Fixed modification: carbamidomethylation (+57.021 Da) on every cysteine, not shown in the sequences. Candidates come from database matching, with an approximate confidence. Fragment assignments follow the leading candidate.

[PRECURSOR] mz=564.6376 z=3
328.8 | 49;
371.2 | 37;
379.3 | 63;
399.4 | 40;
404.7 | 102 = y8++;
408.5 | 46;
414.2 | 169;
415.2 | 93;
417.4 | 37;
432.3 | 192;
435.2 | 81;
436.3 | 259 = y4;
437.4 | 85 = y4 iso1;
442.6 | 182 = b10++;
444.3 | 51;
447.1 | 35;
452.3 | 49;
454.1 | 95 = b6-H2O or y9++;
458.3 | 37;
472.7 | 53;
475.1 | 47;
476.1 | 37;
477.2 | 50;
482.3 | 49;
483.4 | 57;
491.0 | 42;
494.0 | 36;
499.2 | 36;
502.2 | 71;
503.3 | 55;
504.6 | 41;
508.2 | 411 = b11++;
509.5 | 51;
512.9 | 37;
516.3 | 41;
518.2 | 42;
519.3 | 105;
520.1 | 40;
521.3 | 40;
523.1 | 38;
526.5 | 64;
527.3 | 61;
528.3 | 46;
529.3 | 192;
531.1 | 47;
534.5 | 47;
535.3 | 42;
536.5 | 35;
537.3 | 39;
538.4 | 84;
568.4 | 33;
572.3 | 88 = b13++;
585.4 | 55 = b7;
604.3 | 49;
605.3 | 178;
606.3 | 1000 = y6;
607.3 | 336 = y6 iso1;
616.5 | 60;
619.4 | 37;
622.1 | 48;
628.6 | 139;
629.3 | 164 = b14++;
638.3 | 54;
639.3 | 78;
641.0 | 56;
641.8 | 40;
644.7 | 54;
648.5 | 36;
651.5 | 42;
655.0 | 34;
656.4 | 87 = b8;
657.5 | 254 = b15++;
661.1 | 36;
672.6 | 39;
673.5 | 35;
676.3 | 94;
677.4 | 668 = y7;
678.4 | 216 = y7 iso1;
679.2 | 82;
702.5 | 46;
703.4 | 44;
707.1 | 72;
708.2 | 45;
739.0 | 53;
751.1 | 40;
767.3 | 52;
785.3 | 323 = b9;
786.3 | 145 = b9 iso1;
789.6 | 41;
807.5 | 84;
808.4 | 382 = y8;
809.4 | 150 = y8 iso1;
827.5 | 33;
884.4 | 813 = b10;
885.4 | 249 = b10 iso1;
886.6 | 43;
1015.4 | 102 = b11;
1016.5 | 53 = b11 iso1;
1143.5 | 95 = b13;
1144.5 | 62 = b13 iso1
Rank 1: SGAAQGLAEVMAGLGVEK(+4.03) [99%]
Modified residues: a SILAC label on K18 | Formula: C71H118[2H]4N20O25S | Theoretical neutral mass: 1690.8862 Da | Share of listed intensity explained: 59% | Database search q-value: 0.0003 | Source protein: Stalled ribosome sensor GCN1 (GCN1, Q92616) | Taxon: Homo sapiens | Order taken from the database: S1-L7, V16-K18

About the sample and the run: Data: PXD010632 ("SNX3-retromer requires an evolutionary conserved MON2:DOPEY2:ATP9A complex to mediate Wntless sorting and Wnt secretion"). Sample: Homo sapiens. Conditions of this sample: strain: RPE-1; material: cell lysate; extract: GFP nanotrap immunoprecipitation; silac channels: GFP (light), GFP-SNX3 (medium), GFP-SNX12 (heavy). The protein sample was treated with trypsin for digestion. Spectra were recorded on LTQ Orbitrap Velos using CID fragmentation. Expect fragment mass errors of up to 0.5 m/z.